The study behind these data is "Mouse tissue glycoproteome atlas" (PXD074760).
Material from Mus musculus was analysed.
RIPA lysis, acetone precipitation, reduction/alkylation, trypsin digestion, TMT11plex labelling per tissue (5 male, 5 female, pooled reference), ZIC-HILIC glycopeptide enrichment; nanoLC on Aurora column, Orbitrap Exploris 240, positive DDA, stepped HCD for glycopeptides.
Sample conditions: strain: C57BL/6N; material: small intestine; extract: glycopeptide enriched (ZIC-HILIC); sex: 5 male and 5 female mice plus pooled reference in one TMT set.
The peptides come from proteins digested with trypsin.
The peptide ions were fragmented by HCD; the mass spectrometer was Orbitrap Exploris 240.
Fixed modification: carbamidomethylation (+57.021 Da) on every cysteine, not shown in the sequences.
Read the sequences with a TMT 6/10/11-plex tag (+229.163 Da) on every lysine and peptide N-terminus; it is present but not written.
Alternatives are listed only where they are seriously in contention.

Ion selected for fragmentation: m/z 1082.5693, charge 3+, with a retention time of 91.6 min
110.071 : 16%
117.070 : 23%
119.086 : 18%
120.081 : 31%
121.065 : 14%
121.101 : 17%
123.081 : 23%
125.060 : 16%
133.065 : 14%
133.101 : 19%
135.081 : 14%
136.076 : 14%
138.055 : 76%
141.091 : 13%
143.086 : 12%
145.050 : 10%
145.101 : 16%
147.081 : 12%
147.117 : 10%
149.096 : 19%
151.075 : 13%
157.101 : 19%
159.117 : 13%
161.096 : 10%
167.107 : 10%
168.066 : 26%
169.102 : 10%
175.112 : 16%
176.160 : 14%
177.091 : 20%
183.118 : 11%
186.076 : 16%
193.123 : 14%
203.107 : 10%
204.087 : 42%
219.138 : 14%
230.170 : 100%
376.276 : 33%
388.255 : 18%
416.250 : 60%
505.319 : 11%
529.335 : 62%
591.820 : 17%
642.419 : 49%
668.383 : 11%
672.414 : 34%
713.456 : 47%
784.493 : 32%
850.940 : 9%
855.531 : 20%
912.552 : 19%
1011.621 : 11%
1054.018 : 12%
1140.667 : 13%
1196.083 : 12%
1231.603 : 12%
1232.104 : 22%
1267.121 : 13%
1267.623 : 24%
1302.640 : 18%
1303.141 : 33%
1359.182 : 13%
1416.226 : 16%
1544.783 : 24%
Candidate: WLLAAAGVEFEEEFLETREQYEK
Estimated probability: 99%
Other candidates: none
Modified residues: only the fixed ones
Calculated mass: 3244.6698 Da
Bonds covered: 14 of 22
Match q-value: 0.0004
Taxon: Mus musculus
Precursor neutral mass: 3244.686 Da
Residues whose order the peaks leave open: F10-E12, E13-E16, T17-Q20
Ions assigned:
120.081 imm F
136.076 imm Y
230.170 tag ion
376.276 y1
388.255 a1
416.250 b1
505.319 y2
529.335 b2
591.820 y7++
642.419 b3
668.383 y3
713.456 b4
784.493 b5
850.940 y11++
855.531 b6
912.552 b7
1011.621 b8
1140.667 b9
1196.083 y17++
1231.603 y18++
1232.104 y18++ isotope
1267.121 y19++
1267.623 y19++ isotope
1302.640 y20++
1303.141 y20++ isotope
1359.182 y21++